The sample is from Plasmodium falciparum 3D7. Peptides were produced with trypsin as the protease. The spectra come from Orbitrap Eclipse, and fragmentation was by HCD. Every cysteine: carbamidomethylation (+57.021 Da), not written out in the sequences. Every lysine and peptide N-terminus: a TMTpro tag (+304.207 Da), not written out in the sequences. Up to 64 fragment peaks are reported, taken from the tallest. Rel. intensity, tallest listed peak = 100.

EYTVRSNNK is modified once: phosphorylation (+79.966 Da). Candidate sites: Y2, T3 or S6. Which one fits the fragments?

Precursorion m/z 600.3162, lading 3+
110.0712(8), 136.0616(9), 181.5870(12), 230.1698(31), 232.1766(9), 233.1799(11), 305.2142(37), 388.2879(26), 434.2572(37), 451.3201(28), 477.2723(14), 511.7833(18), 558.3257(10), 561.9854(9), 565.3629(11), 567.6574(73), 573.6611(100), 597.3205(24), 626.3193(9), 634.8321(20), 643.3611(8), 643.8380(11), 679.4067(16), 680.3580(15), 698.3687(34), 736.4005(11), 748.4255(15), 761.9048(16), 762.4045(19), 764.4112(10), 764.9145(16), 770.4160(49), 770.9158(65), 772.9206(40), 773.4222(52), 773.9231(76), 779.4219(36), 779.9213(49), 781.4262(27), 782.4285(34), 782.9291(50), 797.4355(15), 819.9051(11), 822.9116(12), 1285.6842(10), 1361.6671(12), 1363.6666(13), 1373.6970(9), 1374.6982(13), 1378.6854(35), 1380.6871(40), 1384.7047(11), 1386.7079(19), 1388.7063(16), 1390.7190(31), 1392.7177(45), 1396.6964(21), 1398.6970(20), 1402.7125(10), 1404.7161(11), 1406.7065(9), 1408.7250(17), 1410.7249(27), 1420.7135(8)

The fragment evidence, b5^2+ at 477.2723, b3 at 698.3687 and b4 at 797.4355, agrees with S6 but not with T3. The site that agrees with b2 at 597.3205, b3 at 698.3687 and b4 at 797.4355 is S6 and not Y2. The answer is S6, corresponding to EYTVRS[Phospho]NNK.

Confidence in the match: firm, 99%
Fragment ions: cleaved tag (305.2142), b1 (434.2572), y1 (451.3201), b5^2+ (477.2723), b6-98^2+ (511.7833), y2 (565.3629), p-98^3+ (567.6574), b2 (597.3205), y3 (679.4067), b3-18 (680.3580), b3 (698.3687), y4-98 (748.4255), b4-18 (779.4219), b4 (797.4355)